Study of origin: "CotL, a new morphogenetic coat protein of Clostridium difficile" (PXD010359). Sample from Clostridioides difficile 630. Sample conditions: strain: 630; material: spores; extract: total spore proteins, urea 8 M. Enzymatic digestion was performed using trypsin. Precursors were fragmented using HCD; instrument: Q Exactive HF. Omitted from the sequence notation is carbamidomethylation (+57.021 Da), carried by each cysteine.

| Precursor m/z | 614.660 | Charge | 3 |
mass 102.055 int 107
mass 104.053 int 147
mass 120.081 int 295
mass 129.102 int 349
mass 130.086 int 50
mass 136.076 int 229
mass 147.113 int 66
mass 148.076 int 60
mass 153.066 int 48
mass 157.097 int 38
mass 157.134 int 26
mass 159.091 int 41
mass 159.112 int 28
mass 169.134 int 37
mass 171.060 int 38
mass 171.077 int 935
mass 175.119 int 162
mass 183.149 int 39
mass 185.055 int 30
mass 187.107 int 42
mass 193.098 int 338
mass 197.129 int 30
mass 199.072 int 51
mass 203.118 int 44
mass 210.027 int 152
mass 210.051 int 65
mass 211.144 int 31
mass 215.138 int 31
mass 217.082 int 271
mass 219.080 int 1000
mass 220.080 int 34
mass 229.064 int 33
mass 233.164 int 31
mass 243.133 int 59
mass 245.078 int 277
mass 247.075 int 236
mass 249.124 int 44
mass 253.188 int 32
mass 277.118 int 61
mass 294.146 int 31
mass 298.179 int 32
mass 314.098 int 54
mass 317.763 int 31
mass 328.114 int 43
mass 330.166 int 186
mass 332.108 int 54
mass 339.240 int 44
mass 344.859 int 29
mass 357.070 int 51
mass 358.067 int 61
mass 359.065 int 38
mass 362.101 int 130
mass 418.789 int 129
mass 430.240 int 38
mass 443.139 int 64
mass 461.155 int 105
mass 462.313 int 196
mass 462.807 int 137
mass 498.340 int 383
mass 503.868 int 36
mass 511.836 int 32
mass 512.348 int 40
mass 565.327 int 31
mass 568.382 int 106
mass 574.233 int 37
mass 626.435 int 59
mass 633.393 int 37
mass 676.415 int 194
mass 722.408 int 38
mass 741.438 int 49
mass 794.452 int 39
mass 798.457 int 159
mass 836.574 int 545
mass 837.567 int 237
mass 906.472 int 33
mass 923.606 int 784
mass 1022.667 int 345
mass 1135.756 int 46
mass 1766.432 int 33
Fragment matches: 102.06 [Imm-E]; 104.05 [Imm-M]; 159.11 [int(VS-CO)]; 175.12 [y1]; 183.15 [int(PL-CO)]; 187.11 [int(VS)]; 199.07 [int(ES-H2O)]; 211.14 [int(PL)]; 215.14 [int(EL-CO)]; 217.08 [int(ES)]; 219.08 [a2]; 229.06 [b2-H2O]; 243.13 [int(EL)]; 245.08 [int(DE)]; 247.08 [b2]; 298.18 [int(SPL)]; 314.10 [int(DES-H2O)]; 330.17 [int(SEL)]; 332.11 [int(DES)]; 339.24 [int(PLK)]; 362.10 [b3]; 418.79 [y7++]; 461.16 [int(DESE)]; 462.31 [y8++]; 498.34 [y4]; 511.84 [y9++]; 568.38 [y10++]; 626.44 [y5]; 676.42 [y12++]; 798.46 [y14++]; 836.57 [y7]; 923.61 [y8]; 1022.67 [y9]; 1135.76 [y10]
Ranked matches:
- DMDESELVSPLKPIIR, probability 0.99
Explained intensity: 59%; Backbone bonds with an ion: 10 of 15; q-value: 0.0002; Protein: YaaT-like protein involved in sporulation or related to DNA replication (CD630_35480, Q181E9); Position in protein: 50-65; Species: Clostridioides difficile; Measured neutral mass: 1840.958 Da; Residues whose order the peaks leave open: D1-M2, S5-E6, P10-L11, P13-I15